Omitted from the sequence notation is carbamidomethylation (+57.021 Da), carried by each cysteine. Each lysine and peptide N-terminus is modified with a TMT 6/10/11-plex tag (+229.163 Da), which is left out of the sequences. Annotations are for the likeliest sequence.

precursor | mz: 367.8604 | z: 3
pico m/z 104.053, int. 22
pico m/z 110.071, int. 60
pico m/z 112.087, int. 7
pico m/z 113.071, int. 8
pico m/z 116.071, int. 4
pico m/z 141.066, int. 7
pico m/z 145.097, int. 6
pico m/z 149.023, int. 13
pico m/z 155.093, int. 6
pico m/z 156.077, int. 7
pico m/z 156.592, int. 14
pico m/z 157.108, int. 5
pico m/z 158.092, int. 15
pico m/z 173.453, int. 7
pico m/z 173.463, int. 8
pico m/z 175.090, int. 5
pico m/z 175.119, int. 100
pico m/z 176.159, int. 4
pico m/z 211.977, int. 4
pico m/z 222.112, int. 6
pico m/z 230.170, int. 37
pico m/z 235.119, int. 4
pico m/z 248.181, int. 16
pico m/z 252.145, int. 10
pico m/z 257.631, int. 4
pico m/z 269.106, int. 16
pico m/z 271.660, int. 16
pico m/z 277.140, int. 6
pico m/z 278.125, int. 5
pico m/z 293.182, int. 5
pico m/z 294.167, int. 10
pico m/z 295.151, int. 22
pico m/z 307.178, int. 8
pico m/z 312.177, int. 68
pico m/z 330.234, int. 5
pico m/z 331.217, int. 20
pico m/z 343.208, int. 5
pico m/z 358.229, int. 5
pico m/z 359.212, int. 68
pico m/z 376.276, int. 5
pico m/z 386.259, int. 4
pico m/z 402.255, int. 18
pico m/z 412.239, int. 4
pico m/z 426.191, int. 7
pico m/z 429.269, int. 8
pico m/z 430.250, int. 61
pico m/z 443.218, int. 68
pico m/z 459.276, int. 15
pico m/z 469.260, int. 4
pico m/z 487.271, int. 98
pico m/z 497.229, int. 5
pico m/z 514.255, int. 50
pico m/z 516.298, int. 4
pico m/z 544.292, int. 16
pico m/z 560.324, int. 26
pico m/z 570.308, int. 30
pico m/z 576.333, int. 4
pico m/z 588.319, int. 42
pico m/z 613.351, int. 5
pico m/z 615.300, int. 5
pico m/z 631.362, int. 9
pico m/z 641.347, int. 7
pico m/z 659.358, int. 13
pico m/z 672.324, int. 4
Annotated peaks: 104.053 = immonium M, 110.071 = immonium H, 112.087 = immonium R-NH3, 156.592 = y2(2+), 157.108 = y1-H2O, 158.092 = y1-NH3, 175.119 = y1, 222.112 = y3(2+), 230.170 = cleaved tag, 257.631 = y4(2+), 269.106 = MH internal, 294.167 = y2-H2O, 295.151 = y2-NH3, 312.177 = y2, 331.217 = a1, 359.212 = b1, 402.255 = a2, 412.239 = b2-H2O, 426.191 = y3-NH3, 430.250 = b2, 443.218 = y3, 459.276 = a3, 469.260 = b3-H2O, 487.271 = b3, 497.229 = y4-NH3, 514.255 = y4, 560.324 = a4, 570.308 = b4-H2O, 588.319 = b4, 615.300 = y5, 631.362 = a5, 641.347 = b5-H2O, 659.358 = b5, 672.324 = y6
Peptide call: EAGTAMHR
How sure: 99%
Other possibilities: n/a
Formula: C42[13C]4H77N14[15N]O14S
Theoretical neutral mass: 1100.5600 Da
Share of listed intensity explained: 82%
Bond coverage: 7 of 7
Protein: BBSome complex member BBS1 (BBS1, Q8NFJ9)
Location: 443-450
Taxon: Homo sapiens
Precursor neutral mass: 1100.559 Da
Stretches of unproven order: none

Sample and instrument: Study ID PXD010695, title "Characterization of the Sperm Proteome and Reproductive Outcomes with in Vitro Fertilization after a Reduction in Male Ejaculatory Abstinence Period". The analysed material came from Homo sapiens. Sample details: material: sperm from semen; clinical group: normal. The proteins had been digested by trypsin. Fragmentation by HCD; spectra measured on Orbitrap Fusion.